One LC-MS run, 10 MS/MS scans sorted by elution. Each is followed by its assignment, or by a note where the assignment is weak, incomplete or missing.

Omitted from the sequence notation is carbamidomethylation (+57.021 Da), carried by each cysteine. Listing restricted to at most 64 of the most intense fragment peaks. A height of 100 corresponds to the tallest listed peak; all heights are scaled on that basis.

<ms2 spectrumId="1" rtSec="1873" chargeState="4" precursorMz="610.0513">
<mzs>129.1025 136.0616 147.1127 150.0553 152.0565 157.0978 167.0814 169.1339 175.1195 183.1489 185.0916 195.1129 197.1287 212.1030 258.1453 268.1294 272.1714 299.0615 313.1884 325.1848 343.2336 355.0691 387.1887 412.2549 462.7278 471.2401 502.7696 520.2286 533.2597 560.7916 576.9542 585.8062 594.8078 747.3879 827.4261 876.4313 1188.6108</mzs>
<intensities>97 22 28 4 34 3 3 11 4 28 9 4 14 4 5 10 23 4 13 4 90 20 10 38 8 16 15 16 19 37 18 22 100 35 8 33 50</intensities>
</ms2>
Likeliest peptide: no peptide assigned

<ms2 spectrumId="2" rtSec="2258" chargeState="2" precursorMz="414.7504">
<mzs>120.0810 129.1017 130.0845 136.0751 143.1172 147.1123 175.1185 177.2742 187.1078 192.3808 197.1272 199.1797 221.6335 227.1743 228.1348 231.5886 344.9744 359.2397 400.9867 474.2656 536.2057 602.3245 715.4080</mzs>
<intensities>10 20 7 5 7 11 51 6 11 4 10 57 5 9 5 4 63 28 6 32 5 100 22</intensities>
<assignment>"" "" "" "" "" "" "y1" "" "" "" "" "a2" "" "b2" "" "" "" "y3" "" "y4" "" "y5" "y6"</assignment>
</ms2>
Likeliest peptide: LLQDAIR [possible] or LLQDALR [unlikely]
These differ only by I and L, which have the same mass.

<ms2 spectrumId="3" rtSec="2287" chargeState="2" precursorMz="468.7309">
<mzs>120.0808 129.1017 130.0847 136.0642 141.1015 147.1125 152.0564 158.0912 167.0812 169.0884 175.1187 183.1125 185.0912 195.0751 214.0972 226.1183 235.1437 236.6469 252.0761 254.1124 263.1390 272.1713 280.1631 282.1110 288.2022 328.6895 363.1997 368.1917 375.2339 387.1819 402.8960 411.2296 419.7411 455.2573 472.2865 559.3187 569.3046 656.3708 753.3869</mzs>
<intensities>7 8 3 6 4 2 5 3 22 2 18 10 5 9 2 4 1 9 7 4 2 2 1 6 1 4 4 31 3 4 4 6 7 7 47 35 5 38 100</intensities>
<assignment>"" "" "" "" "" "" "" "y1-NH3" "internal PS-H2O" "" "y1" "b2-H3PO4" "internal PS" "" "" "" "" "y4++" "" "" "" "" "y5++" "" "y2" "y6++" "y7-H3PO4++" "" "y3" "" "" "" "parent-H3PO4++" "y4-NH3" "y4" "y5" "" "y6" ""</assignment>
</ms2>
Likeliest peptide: LS(+79.97)PSPSLR [confident]

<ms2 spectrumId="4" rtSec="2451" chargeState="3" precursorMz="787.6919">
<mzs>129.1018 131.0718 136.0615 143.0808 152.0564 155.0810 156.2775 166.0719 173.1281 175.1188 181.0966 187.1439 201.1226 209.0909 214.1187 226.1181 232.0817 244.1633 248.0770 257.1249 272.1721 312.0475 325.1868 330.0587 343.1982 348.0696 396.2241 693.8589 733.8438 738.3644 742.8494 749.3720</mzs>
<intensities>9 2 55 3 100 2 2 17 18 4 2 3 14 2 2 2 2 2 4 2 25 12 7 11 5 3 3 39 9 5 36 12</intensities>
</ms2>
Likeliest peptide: unknown

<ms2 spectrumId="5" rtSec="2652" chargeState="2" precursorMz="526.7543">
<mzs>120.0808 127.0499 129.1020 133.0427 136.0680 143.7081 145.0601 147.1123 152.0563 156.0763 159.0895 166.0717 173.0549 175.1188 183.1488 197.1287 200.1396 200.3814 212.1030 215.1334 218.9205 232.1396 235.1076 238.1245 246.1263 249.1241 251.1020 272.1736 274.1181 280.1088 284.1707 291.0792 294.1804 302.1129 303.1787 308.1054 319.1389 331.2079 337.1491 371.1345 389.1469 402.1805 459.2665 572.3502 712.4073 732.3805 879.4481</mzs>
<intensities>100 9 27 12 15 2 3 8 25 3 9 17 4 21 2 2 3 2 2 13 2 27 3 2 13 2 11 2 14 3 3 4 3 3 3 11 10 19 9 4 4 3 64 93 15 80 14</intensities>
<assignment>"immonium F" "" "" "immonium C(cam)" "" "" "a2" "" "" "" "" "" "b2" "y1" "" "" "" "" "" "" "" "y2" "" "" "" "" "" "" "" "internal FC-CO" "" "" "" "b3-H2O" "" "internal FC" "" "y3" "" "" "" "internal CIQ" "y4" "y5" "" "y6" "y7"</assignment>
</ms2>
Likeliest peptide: GDFCIQVGR as its M+1 isotope [probable]

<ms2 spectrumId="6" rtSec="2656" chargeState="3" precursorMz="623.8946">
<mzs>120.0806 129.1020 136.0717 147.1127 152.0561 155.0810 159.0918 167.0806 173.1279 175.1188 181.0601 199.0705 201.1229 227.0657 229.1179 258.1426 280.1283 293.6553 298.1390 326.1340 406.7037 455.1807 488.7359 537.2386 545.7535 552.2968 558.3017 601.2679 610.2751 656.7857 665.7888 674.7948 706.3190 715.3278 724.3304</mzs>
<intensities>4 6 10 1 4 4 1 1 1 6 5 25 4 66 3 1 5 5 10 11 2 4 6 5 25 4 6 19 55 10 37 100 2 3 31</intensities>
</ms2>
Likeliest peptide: no peptide assigned

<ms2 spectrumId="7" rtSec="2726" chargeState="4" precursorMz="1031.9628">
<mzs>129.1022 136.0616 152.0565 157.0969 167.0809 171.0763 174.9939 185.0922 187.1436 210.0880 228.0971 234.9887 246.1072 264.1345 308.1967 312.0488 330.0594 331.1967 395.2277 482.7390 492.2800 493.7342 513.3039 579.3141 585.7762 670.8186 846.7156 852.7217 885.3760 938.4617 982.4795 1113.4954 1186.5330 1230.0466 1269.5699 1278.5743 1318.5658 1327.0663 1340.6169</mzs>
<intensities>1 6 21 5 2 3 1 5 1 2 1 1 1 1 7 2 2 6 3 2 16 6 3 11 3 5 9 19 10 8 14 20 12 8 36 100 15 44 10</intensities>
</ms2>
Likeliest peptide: none found

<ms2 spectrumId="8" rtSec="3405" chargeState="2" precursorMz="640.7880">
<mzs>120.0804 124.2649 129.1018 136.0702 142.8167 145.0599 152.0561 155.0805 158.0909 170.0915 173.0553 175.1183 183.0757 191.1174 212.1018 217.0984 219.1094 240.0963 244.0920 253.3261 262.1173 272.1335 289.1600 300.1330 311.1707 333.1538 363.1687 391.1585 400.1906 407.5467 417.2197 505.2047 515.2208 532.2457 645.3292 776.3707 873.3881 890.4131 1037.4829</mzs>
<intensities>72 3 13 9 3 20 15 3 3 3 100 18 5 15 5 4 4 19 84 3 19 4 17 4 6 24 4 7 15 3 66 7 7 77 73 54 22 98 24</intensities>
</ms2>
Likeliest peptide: not identified

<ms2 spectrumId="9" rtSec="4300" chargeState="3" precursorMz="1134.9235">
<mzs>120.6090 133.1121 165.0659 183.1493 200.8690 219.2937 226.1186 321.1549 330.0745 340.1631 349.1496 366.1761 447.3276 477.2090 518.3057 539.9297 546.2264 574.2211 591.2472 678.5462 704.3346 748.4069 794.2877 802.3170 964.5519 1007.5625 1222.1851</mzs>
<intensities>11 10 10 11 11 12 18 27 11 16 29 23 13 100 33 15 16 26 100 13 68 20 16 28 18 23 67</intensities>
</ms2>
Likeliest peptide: unassigned

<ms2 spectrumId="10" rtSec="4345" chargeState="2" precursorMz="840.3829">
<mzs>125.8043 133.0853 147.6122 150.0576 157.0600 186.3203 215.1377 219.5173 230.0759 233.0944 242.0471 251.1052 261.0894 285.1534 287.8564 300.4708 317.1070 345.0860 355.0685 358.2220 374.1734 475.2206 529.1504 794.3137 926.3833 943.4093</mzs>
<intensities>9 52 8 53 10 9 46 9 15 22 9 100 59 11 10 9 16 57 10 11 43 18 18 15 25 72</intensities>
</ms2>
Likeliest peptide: unknown

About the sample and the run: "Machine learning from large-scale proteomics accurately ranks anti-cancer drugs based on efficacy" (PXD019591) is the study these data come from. Organism: Homo sapiens. Digestion protease: trypsin. The data come from Q Exactive Plus.